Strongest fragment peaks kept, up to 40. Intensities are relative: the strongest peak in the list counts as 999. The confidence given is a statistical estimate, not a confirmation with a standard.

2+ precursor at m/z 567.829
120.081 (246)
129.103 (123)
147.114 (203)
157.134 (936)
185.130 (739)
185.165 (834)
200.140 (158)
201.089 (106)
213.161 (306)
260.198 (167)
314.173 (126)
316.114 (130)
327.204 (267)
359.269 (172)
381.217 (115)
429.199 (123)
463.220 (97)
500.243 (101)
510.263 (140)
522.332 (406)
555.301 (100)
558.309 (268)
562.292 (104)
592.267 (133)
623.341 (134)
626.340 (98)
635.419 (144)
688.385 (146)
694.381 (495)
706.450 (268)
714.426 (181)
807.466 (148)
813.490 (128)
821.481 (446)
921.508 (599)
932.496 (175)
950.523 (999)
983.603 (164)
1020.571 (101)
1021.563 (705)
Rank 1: LAEDAIYVLK 0.99
Matched intensity: 54%
Cleavages seen: 9 of 9
Protein match: ABC transporter (DEACI_0863, A0A8S0WWD9)
Protein positions: 101-110
Order not fixed by the main ion series: none
Ion assignments: 129.103 y1-H2O; 147.114 y1; 157.134 a2; 185.130 b2; 201.089 internal-AE; 260.198 y2; 314.173 b3; 316.114 internal-AED; 359.269 y3; 429.199 b4; 463.220 internal-DAIY; 500.243 b5; 522.332 y4; 635.419 y5; 706.450 y6; 821.481 y7; 950.523 y8; 1021.563 y9
Looks chimeric with: LVNIAIEAYK/2 at m/z 567.33, with 213.161 b2; 327.204 b3; 381.217 y3; 510.263 y4; 623.341 y5; 694.381 y6; 807.466 y7; 921.508 y8

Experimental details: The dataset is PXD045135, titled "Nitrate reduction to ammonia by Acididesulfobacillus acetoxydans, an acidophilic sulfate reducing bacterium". Material from Acididesulfobacillus acetoxydans was analysed. The sample: strain: DSM 29876; material: cells; medium: anoxic basal medium with glycerol and yeast extract; time: mid-exponential phase; treatment: nitrate as electron acceptor (20 mM nitrate). The peptides result from digestion with trypsin. MS instrument: Orbitrap Exploris 480 | fragmentation: HCD.